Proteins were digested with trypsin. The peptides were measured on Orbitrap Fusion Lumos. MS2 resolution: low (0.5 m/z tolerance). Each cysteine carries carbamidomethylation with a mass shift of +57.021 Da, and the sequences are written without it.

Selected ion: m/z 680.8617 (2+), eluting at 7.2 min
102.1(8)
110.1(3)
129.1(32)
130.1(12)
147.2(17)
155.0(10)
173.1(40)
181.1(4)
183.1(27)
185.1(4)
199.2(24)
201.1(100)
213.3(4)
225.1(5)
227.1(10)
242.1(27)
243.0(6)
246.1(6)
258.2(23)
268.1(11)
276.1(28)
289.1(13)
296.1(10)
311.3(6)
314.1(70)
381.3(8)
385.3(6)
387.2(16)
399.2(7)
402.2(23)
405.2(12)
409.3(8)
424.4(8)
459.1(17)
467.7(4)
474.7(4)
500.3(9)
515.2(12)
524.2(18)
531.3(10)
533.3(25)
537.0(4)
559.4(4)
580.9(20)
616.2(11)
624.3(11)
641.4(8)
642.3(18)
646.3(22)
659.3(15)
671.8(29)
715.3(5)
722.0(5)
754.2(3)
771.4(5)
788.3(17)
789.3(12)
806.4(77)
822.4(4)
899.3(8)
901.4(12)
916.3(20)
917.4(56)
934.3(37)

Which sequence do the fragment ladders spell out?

For the precursor at m/z 680.8617 in charge state 2+, the neutral mass is 1359.709 Da.

Stepping through the y ions from the C-terminus, beginning from water plus a proton (19.018):
y1 147.2: +128.2 = K/Q
y2 276.1: +128.9 = E
y3 405.2: +129.1 = E
y4 533.3: +128.1 = K/Q
y5 646.3: +113.0 = L/I
y6 806.4: +160.1 = C(+57.02)
y7 934.3: +127.9 = K/Q
The whole peptide (MH+) lies 426.4 above the last y ion, matching unidentified residues

b series, reading in from the N-terminus, initial value a proton (1.007):
b2 201.1: +200.1 = possibly A + E, or L/I + S, or T + V
b3 314.1: +113.0 = L/I
b? 715.3: +401.2 = unidentified residues

Given the precursor mass, the b ion at 314.1 and the y ion at 934.3 break bonds that are 113.3 apart: L/I

What the steps support is {200.1}LL(K/Q)CL(K/Q)EE(K/Q); they leave the rest open. Mass does not tell L from I, so L stands for either.

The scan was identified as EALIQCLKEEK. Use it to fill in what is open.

EA weighs 200.080, for the gap of 200.1.
The whole peptide comes to 1359.707 Da, against 1359.709 measured.

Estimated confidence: almost certain
Peak identities:
- 201.1: b2
- 806.4: y6
- 314.1: b3
- 917.4: y7-NH3
- 173.1: a2
- 934.3: y7
- 129.1: y1-H2O
- 671.8: precursor-H2O^2
- 276.1: y2
- 183.1: b2-H2O
- 533.3: y4
- 646.3: y5
- 580.9: y9^2
- 524.2: y8^2
- 788.3: y6-H2O
- 147.2: y1
- 515.2: y4-H2O or y8-H2O^2
- 405.2: y3
- 296.1: b3-H2O
- 102.1: a1
- 409.3: b4-H2O
- 399.2: a4
- 715.3: b6
- 467.7: y7^2